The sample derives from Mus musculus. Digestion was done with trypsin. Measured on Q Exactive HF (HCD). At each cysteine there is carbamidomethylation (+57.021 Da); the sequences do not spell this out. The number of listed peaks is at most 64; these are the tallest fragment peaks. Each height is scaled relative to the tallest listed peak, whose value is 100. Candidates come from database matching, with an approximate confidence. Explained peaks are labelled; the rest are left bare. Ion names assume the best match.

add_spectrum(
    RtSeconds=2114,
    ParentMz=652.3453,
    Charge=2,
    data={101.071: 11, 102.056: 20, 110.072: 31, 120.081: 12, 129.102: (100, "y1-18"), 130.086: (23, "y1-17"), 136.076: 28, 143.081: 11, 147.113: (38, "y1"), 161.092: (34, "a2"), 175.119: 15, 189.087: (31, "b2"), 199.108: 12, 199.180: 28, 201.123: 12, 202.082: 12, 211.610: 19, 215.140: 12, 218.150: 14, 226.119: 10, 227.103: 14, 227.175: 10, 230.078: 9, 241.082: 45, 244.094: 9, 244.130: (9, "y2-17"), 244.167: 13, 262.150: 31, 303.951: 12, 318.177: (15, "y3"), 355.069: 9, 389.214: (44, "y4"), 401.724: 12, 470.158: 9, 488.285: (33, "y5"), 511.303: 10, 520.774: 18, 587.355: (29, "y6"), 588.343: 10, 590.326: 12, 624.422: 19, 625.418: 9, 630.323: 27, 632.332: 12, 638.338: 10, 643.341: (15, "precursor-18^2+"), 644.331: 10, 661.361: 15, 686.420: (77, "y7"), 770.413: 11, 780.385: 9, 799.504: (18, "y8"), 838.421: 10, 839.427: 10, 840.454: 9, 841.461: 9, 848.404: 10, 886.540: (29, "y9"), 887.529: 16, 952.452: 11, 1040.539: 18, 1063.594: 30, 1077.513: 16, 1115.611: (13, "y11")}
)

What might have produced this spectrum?
TSDNSIVVVAGNK
P(correct): 99%

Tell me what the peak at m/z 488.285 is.
m/z 488.285 is assigned as y5, that is, the last 5 residues (VAGNK), charge 1+.